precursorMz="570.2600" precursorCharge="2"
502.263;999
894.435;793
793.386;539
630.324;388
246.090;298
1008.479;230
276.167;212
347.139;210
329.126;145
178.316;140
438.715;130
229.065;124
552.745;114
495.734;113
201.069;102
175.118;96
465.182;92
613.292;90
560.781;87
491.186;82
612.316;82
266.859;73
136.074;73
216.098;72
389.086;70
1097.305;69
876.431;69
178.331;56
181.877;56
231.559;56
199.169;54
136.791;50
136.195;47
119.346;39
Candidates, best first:
#1 MNTYQPETR [99%]
Elemental formula: C47H74N14O17S | Monoisotopic mass: 1138.5077 Da | Explained intensity: 80% | Bond coverage: 7 of 8 | Residues the ladder does not order: P6-E7
Fragment ions:
502.263;999 = y4
894.435;793 = y7
793.386;539 = y6
630.324;388 = y5
246.090;298 = b2
1008.479;230 = y8
276.167;212 = y2
347.139;210 = b3
329.126;145 = b3-18
178.316;140 = ?
438.715;130 = y7-18^2
229.065;124 = b2-17
552.745;114 = ?
495.734;113 = y8-18^2
201.069;102 = ?
175.118;96 = y1
465.182;92 = ?
613.292;90 = y5-17
560.781;87 = ?
491.186;82 = ?
612.316;82 = y5-18
266.859;73 = ?
136.074;73 = immonium Y
216.098;72 = int NT
389.086;70 = ?
1097.305;69 = ?
876.431;69 = y7-18
178.331;56 = ?
181.877;56 = ?
231.559;56 = ?
199.169;54 = ?
136.791;50 = ?
136.195;47 = ?
119.346;39 = ?

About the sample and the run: The study covers Yarrowia lipolytica and Rhodotorula toruloides. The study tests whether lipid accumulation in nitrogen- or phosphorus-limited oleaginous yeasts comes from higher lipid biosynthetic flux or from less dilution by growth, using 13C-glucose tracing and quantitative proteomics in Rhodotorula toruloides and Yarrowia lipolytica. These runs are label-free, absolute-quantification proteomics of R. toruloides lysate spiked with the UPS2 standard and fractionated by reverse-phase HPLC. Conditions of this sample: strain: IFO0880; material: cells; method: label-free data-dependent acquisition, Orbitrap Fusion Lumos. enzyme=trypsin. The fragments were produced by HCD.